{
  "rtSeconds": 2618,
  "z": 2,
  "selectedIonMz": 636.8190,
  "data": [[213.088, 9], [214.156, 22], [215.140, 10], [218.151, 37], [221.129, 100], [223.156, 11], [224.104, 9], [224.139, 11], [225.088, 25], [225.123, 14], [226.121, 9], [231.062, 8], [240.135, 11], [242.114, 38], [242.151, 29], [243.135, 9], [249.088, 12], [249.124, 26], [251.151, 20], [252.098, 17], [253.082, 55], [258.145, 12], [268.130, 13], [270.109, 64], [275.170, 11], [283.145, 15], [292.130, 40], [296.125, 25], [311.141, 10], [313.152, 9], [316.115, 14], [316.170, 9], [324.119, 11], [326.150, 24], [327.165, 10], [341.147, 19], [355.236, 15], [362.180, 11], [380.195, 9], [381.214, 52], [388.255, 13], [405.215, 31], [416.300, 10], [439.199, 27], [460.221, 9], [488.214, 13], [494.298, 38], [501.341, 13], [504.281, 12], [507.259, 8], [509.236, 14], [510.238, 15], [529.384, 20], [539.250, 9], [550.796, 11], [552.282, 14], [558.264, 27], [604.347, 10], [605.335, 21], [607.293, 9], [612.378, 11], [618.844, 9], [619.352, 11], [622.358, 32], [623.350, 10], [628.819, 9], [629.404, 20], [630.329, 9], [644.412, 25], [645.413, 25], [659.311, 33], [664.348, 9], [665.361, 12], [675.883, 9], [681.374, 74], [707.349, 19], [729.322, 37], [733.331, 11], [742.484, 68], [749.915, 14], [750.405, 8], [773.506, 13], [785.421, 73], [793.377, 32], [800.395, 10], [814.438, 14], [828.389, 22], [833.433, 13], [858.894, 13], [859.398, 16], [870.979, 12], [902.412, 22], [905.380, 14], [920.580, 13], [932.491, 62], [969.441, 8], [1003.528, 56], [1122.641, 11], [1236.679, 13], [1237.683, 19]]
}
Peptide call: D(+57.02)PAFYQLYAK
Assignment confidence: 55%
Other candidates: (+57.02)-DPAFYQLYAK (confidence 30%)
The site of the modification is ambiguous.
Ions assigned (first sequence): y2 218.151 | y3 381.214 | y4 494.298 | y5 622.358 | y6 785.421 | y7 932.491 | y8 1003.528 | y9^2+ 550.796 | b2 270.109 | b3 341.147 | b4 488.214 | y5-NH3 605.335 | b2-H2O 252.098 | a2 242.114 | a3 313.152 | a4 460.221 | YQL internal 405.215 | FYQ internal 439.199 | AFYQ internal 510.238 | FYQL internal 552.282 | PAFYQ internal 607.293

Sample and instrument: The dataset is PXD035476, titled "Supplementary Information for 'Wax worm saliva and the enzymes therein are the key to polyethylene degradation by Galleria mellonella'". Sample source (organism): Galleria mellonella. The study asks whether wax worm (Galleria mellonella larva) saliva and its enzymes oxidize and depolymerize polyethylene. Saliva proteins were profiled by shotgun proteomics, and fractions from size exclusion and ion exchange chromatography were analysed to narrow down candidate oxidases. Experimental condition: material: saliva; time: larva; medium: beeswax. Digestion was done with trypsin. The instrument used was Q Exactive HF.